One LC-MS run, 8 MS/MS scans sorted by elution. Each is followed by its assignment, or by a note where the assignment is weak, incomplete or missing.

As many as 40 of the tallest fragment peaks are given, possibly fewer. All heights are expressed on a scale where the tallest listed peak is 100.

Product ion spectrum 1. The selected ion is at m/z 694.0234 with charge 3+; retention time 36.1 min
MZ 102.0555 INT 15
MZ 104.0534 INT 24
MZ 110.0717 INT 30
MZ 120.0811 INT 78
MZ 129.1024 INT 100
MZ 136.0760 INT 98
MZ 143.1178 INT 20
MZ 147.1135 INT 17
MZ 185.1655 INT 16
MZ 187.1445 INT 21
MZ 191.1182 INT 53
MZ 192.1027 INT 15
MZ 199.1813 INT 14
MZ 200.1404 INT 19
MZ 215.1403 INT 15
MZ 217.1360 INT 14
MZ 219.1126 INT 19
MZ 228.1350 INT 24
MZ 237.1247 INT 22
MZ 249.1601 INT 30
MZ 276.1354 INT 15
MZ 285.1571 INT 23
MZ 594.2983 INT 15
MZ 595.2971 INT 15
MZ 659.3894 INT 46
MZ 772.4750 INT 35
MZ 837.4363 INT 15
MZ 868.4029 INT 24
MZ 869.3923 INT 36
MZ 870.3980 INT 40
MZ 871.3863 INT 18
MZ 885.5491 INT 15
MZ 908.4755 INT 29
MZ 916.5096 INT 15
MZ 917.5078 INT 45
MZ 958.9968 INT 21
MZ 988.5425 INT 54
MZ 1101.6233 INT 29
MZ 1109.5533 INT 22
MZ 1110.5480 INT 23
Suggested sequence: YTDELDDETLILGDIARK, strong
Modified residues: none; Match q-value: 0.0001; Source protein: ClpP class serine protease (MMP0023, Q6M194); Measured neutral mass: 2079.048 Da
Fragment annotation: y1 147.1135 | y6 659.3894 | y7 772.4750 | y8 885.5491 | y16^2 908.4755 | y17^2 958.9968 | y1-H2O 129.1024 | a2 237.1247 | E immonium 102.0555 | Y immonium 136.0760

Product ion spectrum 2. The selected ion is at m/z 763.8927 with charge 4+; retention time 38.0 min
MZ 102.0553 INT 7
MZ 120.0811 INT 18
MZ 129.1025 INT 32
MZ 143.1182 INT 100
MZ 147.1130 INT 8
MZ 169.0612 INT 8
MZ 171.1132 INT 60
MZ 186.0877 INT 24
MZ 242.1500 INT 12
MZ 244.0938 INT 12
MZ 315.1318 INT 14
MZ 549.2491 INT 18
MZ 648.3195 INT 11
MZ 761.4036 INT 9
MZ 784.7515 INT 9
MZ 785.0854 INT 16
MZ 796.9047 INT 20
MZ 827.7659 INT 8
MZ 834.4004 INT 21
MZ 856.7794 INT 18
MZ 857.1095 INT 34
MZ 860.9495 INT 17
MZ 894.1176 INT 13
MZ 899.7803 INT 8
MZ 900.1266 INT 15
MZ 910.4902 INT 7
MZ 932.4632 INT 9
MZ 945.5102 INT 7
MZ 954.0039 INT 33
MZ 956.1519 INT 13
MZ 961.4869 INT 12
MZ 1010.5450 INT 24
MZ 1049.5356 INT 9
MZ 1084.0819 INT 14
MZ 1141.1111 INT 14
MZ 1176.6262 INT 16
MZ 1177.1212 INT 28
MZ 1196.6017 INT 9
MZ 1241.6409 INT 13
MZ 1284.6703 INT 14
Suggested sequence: AVANESEANFISVKGPEIFSKWVGESEK, very strong
Modified residues: none; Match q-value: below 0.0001; Source protein: CDC48 cell division cycle protein family member (MMP0176, Q6M0U2); Measured neutral mass: 3051.542 Da
Fragment annotation: y1 147.1130 | y5 549.2491 | y6 648.3195 | y7 834.4004 | y9 1049.5356 | y10 1196.6017 | y14^2 796.9047 | y15^2 860.9495 | y16^2 910.4902 | y17^2 954.0039 | y18^2 1010.5450 | y19^2 1084.0819 | y20^2 1141.1111 | y21^2 1176.6262 | y21^3 784.7515 | y22^3 827.7659 | y23^2 1284.6703 | y23^3 856.7794 | y24^3 899.7803 | y26^3 961.4869 | b2 171.1132 | b3 242.1500 | y1-H2O 129.1025 | a2 143.1182 | AN internal 186.0877 | NE internal 244.0938 | ANE internal 315.1318 | E immonium 102.0553 | F immonium 120.0811 | y21^3 isotope 785.0854 | y23^3 isotope 857.1095 | y21^2 isotope 1177.1212

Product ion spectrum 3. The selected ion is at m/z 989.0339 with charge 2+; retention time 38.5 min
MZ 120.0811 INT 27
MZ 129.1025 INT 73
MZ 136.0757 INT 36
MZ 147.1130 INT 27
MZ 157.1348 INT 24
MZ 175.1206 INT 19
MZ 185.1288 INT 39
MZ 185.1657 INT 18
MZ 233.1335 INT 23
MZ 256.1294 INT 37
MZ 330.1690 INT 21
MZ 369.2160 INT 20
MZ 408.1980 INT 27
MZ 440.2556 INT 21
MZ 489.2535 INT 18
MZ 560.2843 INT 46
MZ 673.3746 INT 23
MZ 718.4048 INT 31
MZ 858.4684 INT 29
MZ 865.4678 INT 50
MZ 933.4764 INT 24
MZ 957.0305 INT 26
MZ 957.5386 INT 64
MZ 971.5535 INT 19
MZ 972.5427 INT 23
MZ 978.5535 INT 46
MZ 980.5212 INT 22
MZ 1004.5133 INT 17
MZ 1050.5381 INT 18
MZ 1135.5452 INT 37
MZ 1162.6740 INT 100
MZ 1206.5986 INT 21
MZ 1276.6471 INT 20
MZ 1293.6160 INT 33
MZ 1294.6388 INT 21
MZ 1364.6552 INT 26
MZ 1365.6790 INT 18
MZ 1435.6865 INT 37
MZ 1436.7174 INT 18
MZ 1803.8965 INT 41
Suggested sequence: M(+15.99)IFLDLELKDSPGELLK, weak; VIDELHATALPDEELRR, very weak
More than one peptide fits the precursor and some of the fragments.
Measured neutral mass: 1976.053 Da
Fragment annotation (best match): y1 147.1130 | y8 858.4684 | b3 408.1980 | y1-H2O 129.1025 | a2 233.1335 | parent-CH4SO^2 957.0305 | parent-NH3^2 980.5212 | F immonium 120.0811

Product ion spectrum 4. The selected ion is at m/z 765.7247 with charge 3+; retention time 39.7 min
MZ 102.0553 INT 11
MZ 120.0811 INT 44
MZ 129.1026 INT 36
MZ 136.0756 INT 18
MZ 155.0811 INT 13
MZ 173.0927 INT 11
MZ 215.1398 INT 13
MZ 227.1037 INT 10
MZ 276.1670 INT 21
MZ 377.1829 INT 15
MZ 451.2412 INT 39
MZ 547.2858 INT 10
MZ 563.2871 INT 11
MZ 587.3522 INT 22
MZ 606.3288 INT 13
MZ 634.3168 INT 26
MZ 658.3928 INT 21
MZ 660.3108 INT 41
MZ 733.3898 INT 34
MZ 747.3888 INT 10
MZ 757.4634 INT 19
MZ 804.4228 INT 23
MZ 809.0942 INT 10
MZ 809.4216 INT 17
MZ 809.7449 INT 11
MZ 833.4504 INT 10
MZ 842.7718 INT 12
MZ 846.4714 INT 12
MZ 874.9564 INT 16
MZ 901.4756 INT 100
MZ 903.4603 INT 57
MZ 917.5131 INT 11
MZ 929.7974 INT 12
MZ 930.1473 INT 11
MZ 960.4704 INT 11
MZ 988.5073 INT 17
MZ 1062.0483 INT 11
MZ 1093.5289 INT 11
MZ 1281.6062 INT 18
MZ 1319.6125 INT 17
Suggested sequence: ELDEFLKEYNIPGISGVDTR, strong
Modified residues: none; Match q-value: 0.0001; Source protein: Carbamoyl phosphate synthase small chain (carA, Q6LWW5); Measured neutral mass: 2294.152 Da
Fragment annotation: y2 276.1670 | y5 547.2858 | y6 634.3168 | y8 804.4228 | y9 901.4756 | y9^2 451.2412 | b10 1281.6062 | b16^2 903.4603 | a1 102.0553 | a2 215.1398 | PG internal 155.0811 | F immonium 120.0811 | Y immonium 136.0756
Probably mixed in: ATFGIGPGDKATFDALGIEWTK (3+, m/z 765.73): b2 173.0927 | b4 377.1829 | y4 563.2871 | y6 733.3898 | y7 846.4714 | y8 917.5131

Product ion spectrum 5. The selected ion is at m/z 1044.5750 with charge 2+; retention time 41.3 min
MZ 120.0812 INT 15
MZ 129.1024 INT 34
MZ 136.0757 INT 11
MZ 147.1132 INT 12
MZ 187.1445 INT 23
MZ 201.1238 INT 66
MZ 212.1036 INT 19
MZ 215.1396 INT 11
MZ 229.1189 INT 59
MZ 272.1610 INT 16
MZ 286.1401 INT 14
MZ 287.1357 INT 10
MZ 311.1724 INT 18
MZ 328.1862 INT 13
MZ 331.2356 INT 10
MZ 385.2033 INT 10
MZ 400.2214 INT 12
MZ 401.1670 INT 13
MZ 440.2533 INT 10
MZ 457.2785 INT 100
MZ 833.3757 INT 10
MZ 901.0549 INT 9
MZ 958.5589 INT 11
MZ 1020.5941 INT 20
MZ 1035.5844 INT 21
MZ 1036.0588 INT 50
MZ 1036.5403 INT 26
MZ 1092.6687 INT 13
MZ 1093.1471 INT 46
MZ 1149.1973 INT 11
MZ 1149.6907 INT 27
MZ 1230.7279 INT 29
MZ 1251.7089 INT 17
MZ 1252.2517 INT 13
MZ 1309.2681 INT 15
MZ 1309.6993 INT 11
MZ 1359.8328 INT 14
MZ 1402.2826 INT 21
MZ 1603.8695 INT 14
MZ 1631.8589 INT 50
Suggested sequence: QSAIIGNILRDMYGVPNVK, weak
Measured neutral mass: 2087.135 Da
Fragment annotation: y1 147.1132 | y4 457.2785 | b3 287.1357 | b4 400.2214 | b15 1631.8589 | y1-H2O 129.1024 | y4-NH3 440.2533 | a15 1603.8695 | parent-NH3^2 1036.0588 | SAI internal 272.1610 | VPN internal 311.1724 | Y immonium 136.0757

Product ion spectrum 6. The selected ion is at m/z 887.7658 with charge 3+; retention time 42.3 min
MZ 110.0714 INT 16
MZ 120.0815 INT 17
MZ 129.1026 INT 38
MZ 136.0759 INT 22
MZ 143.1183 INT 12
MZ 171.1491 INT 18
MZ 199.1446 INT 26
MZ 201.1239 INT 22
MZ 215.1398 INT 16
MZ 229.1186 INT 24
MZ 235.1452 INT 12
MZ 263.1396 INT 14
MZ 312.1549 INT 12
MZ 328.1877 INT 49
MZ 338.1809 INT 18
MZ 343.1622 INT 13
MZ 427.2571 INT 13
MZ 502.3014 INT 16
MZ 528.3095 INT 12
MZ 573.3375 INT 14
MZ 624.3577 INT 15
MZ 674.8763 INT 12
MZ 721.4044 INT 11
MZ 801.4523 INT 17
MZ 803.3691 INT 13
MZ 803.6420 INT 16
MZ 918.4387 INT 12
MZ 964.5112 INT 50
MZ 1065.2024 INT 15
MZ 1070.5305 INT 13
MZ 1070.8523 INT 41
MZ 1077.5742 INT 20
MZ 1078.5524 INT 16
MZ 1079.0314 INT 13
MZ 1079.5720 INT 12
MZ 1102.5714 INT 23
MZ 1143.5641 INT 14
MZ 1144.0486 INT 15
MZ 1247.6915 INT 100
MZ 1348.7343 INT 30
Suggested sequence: VENYYSDNKDENLIYDLAGALNK, strong
Modified residues: none; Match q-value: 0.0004; Source protein: 5-methyltetrahydropteroyltriglutamate--homocystei ne S-methyltransferase (metE, Q6M070); Measured neutral mass: 2660.276 Da
Fragment annotation: y5 502.3014 | y6 573.3375 | y8 801.4523 | y9 964.5112 | b2 229.1186 | b3 343.1622 | y1-H2O 129.1026 | a2 201.1239 | Y immonium 136.0759
Probably mixed in: VVEVTPAEFTIIIESK (2+, m/z 888.00): b2 199.1446 | b3 328.1877 | b4 427.2571 | y11 1247.6915 | y12 1348.7343

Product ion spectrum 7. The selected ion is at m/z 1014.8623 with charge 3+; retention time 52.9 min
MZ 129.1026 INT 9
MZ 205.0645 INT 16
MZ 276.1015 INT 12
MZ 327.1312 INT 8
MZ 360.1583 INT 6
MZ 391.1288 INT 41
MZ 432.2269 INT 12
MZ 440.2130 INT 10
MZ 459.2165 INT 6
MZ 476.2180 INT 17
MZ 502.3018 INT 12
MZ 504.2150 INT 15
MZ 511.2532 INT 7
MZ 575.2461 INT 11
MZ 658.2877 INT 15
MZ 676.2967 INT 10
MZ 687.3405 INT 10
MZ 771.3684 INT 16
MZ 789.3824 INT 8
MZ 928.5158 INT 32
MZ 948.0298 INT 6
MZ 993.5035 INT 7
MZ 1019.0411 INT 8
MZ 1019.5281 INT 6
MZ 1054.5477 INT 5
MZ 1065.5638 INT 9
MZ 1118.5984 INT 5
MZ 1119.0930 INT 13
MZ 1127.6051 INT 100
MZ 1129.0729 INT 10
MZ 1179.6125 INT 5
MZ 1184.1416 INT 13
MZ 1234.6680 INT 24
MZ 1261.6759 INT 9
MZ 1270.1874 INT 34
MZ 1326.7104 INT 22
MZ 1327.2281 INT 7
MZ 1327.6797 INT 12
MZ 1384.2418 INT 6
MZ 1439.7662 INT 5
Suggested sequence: M(+15.99)GADIATIPFDVLDKLFNHPLTDNGIAK, weak; M(+15.99)GADIATIPFDVIDKLFNHPLTDNGIAK, weak
These differ only by I and L, which have the same mass.
Measured neutral mass: 3041.565 Da
Fragment annotation (best match): y5 502.3018 | y9 928.5158 | y10 1065.5638 | y11 1179.6125 | y13 1439.7662 | y17^2 948.0298 | y20^2 1127.6051 | y21^2 1184.1416 | y22^2 1234.6680 | y23^2 1270.1874 | y24^2 1326.7104 | y25^2 1384.2418 | b2 205.0645 | b3 276.1015 | b4 391.1288 | b5 504.2150 | b6 575.2461 | b7 676.2967 | b8 789.3824 | y1-H2O 129.1026 | y20-H2O^2 1118.5984 | y20-NH3^2 1119.0930 | y23-NH3^2 1261.6759 | b4-CH4SO 327.1312 | b5-CH4SO 440.2130 | b6-CH4SO 511.2532 | b7-H2O 658.2877 | b8-H2O 771.3684 | a5 476.2180 | PFD internal 360.1583 | PFDVLD internal 687.3405

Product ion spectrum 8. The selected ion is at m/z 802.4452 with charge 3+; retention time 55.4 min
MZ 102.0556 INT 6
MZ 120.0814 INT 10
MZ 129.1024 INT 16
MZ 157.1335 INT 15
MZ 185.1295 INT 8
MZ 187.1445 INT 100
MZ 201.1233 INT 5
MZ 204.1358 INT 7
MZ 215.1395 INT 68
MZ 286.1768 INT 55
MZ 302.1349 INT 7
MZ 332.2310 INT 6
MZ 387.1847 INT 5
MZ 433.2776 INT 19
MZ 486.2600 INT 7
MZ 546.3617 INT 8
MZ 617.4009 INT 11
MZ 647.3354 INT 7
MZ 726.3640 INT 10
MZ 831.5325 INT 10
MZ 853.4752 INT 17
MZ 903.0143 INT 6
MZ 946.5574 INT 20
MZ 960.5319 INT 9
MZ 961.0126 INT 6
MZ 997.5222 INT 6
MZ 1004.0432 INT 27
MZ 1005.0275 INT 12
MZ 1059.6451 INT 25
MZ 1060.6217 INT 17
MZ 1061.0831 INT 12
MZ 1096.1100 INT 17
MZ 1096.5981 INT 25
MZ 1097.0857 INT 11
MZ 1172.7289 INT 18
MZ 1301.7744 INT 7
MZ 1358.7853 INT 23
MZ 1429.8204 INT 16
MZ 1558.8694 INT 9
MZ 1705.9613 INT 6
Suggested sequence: TLAISDVFEAGEIIDTLAITKGK, very strong
Modified residues: none; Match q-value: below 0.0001; Source protein: Large ribosomal subunit protein uL3 (rpl3, Q6LX10); Measured neutral mass: 2404.314 Da
Fragment annotation: y2 204.1358 | y3 332.2310 | y4 433.2776 | y5 546.3617 | y6 617.4009 | y8 831.5325 | y9 946.5574 | y10 1059.6451 | y11 1172.7289 | y12 1301.7744 | y13 1358.7853 | y14 1429.8204 | y15 1558.8694 | y16 1705.9613 | y16^2 853.4752 | y17^2 903.0143 | y18^2 960.5319 | y19^2 1004.0432 | y21^2 1096.1100 | b2 215.1395 | b3 286.1768 | y1-H2O 129.1024 | a2 187.1445 | LA-CO internal 157.1335 | LA internal 185.1295 | IS internal 201.1233 | SDV internal 302.1349 | E immonium 102.0556 | F immonium 120.0814

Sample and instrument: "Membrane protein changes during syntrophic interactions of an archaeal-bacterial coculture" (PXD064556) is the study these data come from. The study's record names Nitratidesulfovibrio vulgaris str. Hildenborough and Methanococcus maripaludis S2. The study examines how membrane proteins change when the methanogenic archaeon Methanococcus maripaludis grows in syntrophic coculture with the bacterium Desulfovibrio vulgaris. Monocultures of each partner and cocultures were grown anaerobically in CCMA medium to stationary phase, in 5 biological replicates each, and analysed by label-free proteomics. The sample: treatment: monoculture; material: whole cells; medium: CCMA medium, anaerobic, 37 °C; time: stationary phase. Cleaved with trypsin. Which instrument and fragmentation? Orbitrap Exploris 480 and HCD.